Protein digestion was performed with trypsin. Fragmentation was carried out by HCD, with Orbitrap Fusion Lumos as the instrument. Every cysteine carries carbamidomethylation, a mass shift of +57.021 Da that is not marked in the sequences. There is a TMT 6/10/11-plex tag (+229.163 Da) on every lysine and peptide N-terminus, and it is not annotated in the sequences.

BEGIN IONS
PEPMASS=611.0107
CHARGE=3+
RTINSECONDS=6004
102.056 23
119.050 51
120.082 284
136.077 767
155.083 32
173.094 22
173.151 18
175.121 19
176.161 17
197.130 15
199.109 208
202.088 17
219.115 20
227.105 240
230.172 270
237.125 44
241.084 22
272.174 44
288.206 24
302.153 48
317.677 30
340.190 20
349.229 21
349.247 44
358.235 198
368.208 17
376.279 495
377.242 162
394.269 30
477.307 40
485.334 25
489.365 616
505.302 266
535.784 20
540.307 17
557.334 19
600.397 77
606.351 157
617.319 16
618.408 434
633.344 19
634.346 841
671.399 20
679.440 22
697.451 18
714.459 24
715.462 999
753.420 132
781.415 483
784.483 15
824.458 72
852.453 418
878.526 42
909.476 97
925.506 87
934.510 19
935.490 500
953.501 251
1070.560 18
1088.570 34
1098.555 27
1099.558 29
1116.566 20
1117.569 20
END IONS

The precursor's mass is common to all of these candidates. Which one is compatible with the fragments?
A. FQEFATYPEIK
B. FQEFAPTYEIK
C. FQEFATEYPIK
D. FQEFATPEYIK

Answer: A
Compare the matched b and y ions: 13 for A, 8 for B, 9 for C and 9 for D.

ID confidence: 99%
Explained peaks: y4 = 715.462, b3 = 634.346, immonium Y = 136.077, y2 = 489.365, b6-18 = 935.490, y1 = 376.279, b4 = 781.415, y3 = 618.408, b5 = 852.453, immonium F = 120.082, intact tag = 230.172, b2 = 505.302, b6 = 953.501, internal PE = 227.105, internal PE-28 = 199.109, y4^2 = 358.235, b1 = 377.242, a3 = 606.351, a4 = 753.420, a6 = 925.506, y3-18 = 600.397, a5 = 824.458, a1 = 349.247, y5 = 878.526, a2 = 477.307, a7 = 1088.570, internal AT-18 = 155.083, b7-18 isotope = 1099.558, b7-18 = 1098.555, immonium E = 102.056, internal AT = 173.094, y4-18^2 = 349.229, internal PEI = 340.190, b7 isotope = 1117.569, internal FA = 219.115, b7 = 1116.566, y4-18 = 697.451, b3-17 = 617.319